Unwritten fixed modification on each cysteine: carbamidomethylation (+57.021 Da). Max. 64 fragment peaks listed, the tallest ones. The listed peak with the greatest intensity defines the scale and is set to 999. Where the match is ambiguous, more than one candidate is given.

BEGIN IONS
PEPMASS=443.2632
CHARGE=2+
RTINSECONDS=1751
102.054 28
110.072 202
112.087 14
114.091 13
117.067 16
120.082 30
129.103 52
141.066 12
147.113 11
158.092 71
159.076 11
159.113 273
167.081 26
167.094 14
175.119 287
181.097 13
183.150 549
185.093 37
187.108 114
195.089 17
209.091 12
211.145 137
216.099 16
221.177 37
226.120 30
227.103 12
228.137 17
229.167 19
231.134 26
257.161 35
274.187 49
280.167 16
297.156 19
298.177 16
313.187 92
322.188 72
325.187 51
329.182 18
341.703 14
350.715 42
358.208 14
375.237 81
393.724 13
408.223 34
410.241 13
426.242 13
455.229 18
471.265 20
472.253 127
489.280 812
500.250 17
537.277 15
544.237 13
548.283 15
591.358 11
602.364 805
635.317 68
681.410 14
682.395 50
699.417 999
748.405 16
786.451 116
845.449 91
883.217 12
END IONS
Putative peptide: VSPLNTVR
Confidence: high
PTMs: none
Theoretical neutral mass: 884.5080 Da
Precursor error: +4.4 ppm
Cleavages seen: 7 of 7
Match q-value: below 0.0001
Precursor neutral mass: 884.512 Da
Order taken from the database: none
What each peak is: 175.119 is y1, 274.187 is y2, 375.237 is y3, 489.280 is y4, 602.364 is y5, 699.417 is y6, 786.451 is y7, 393.724 is y7(2+), 187.108 is b2, 158.092 is y1-17, 257.161 is y2-17, 358.208 is y3-17, 471.265 is y4-18, 472.253 is y4-17, 681.410 is y6-18, 682.395 is y6-17, 341.703 is y6-17(2+), 159.113 is a2, 167.081 is internal SP-18, 183.150 is internal PL-28, 185.093 is internal SP, 211.145 is internal PL, 216.099 is internal NT, 228.137 is internal LN, 280.167 is internal SPL-18, 298.177 is internal SPL, 325.187 is internal PLN, 329.182 is internal LNT, 112.087 is imm(R-17)
Looks chimeric with: SGENKDVGHPISPEFR, 4+, precursor 442.97. Ions: 322.188 is y2, 548.283 is y4, 635.317 is y5, 748.405 is y6, 845.449 is y7

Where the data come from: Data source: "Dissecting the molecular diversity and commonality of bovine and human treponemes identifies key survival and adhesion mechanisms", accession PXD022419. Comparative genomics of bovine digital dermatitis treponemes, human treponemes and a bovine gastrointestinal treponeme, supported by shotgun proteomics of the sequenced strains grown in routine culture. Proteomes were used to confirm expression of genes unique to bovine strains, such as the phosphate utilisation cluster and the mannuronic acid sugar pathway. Sample details: material: cell pellet. The protease here was trypsin. The mass spectrometer was Q Exactive.